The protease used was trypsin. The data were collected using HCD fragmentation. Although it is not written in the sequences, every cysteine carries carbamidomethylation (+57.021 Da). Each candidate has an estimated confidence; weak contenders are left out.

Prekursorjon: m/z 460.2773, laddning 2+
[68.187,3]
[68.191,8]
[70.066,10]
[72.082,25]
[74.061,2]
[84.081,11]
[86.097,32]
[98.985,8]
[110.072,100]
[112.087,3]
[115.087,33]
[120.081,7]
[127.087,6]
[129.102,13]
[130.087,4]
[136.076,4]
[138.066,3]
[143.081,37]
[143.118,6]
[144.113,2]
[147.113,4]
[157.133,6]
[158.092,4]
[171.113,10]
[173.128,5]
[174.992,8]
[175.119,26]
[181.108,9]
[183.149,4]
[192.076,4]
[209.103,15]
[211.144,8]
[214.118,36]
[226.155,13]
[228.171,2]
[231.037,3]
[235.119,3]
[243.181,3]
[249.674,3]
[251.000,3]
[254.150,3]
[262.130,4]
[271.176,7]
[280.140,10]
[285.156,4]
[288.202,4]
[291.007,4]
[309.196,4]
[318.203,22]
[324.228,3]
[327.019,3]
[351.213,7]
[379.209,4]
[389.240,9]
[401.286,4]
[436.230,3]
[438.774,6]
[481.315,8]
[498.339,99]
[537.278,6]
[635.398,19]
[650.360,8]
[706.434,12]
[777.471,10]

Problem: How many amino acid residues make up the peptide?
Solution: Peptide length = 8 residues.

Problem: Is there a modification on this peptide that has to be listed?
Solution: Yes, it has carbamylation on the N-terminus.

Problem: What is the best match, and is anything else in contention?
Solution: (carb)-VAAHPILR
Match probability: 99%

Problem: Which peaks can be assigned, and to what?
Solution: 70.066 imm(P), 72.082 imm(V), 86.097 imm(L/I), 110.072 imm(H), 112.087 imm(R-NH3), 115.087 a1, 143.081 b1, 158.092 y1-NH3, 175.119 y1, 181.108 internal AH-CO, 183.149 internal PI-CO, 209.103 internal AH, 211.144 internal PI, 214.118 b2, 235.119 internal HP, 249.674 y4++, 271.176 y2-NH3, 280.140 internal AAH, 285.156 b3, 288.202 y2, 318.203 y5++, 324.228 internal PIL, 389.240 y7++, 401.286 y3, 481.315 y4-NH3, 498.339 y4, 635.398 y5, 706.434 y6, 777.471 y7

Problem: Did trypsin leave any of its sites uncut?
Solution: Missed cleavages: none.

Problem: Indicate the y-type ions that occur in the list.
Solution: y1, y2, y3, y4, y5, y6 and y7.

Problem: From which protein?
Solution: Sorting nexin-6 (SNX6, Q9UNH7), residues 151 to 158.

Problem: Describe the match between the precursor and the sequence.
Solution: The m/z should be 460.2772 in theory, so the error is +0.1 ppm.